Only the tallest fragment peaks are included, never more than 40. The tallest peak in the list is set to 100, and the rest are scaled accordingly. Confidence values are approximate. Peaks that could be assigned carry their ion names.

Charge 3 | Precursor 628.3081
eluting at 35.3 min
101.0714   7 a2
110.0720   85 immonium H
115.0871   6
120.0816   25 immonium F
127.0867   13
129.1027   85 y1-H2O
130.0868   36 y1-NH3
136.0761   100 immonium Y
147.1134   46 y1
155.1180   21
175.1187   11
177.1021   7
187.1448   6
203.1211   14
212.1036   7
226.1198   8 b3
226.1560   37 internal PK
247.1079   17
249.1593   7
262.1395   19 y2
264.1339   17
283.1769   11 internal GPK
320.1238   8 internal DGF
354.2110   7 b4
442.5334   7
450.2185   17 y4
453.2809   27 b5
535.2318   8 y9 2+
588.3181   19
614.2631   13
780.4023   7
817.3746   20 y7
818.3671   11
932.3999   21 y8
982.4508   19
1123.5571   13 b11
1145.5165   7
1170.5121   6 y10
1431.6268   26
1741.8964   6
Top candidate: AGPKVPYTHDGFYSTDK (99%)
Modified residues: none | Mass error: +6.8 ppm | Share of listed intensity explained: 71% | Backbone bonds with an ion: 11 of 16 | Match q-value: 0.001 | Protein: Class B acid phosphatase (aphA, A0A0B7GUH3) | Termini: one end was not made by the enzyme | Residues whose order the peaks leave open: A1-P3, P6-Y7, F12-Y13, S14-T15

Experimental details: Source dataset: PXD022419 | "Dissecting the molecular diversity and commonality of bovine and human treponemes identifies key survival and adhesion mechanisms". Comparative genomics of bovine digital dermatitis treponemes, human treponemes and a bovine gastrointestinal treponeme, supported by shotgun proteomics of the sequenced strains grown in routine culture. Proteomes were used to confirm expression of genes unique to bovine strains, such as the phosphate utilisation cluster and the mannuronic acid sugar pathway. Recorded for this sample: material: cell pellet. Enzyme used for proteolysis: trypsin. Mass spectrometer used: Q Exactive.